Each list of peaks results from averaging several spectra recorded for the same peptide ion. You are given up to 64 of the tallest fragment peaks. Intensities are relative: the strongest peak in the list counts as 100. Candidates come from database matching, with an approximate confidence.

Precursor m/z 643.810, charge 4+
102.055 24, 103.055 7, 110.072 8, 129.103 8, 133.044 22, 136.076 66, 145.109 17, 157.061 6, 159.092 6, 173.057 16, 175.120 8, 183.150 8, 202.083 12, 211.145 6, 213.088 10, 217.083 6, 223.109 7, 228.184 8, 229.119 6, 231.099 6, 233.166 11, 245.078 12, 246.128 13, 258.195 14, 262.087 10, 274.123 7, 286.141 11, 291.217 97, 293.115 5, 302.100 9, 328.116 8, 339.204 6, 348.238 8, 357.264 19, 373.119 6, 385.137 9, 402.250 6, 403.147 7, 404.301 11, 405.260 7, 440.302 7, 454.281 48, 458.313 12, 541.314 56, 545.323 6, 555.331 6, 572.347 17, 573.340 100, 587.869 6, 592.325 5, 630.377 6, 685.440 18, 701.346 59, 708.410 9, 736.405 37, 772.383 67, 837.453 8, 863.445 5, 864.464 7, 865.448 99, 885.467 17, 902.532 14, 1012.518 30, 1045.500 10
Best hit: (itraq4)-LVTDYEFLGDETC(cam)IAC(cam)SYK(itraq4)
Reliability: high
Calculated mass: 2571.2117 Da; Intensity explained: 79%; Cleavages seen: 14 of 18; Order not shown by the fragments: L8-T12
Peak identities:
imm E: 102.055
imm C(cam): 133.044
imm Y: 136.076
whole tag: 145.109
int(GD): 173.057
int(ET-H2O): 213.088
int(TD): 217.083
int(ET): 231.099
int(DE): 245.078
int(C(cam)I-CO): 246.128
b1+: 258.195
int(TC(cam)): 262.087
int(C(cam)I): 274.123
int(LGD): 286.141
y1+: 291.217
int(YE): 293.115
int(GDE): 302.100
b2+: 357.264
int(GDET): 403.147
b3-H2O+: 440.302
y2+: 454.281
b3+: 458.313
y3+: 541.314
b4-H2O+: 555.331
b4+: 573.340
y4+: 701.346
a5+: 708.410
b5+: 736.405
y5+: 772.383
a6+: 837.453
b6+: 865.448
y6+: 885.467
b7+: 1012.518
y7+: 1045.500

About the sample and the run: Derived from Plasmodium falciparum. Fragmentation mode: HCD.